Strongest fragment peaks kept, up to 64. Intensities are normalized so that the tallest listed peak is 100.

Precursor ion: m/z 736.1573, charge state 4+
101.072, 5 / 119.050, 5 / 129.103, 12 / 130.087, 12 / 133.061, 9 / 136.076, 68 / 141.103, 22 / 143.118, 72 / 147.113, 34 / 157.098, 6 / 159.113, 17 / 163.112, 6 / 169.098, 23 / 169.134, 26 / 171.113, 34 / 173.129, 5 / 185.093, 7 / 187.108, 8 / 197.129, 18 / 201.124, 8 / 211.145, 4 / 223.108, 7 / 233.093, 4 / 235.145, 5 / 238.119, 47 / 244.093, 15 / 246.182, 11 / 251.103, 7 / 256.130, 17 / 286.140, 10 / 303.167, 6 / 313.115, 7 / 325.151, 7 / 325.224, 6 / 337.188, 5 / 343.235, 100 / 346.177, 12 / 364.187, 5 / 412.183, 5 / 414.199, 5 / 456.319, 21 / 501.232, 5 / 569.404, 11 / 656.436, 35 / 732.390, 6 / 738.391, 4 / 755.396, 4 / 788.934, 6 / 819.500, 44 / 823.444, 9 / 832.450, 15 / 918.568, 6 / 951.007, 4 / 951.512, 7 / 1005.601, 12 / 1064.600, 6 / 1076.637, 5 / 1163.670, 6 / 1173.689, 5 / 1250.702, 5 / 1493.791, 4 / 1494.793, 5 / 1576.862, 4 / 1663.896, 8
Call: unknown
Precursor neutral mass: 2940.600 Da

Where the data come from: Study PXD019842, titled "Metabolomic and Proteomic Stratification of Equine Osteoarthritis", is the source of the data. The biological source of the sample is Equus caballus. Sample conditions: material: synovial fluid; extract: native (no depletion). Proteins were proteolysed with trypsin. Measured on Q Exactive.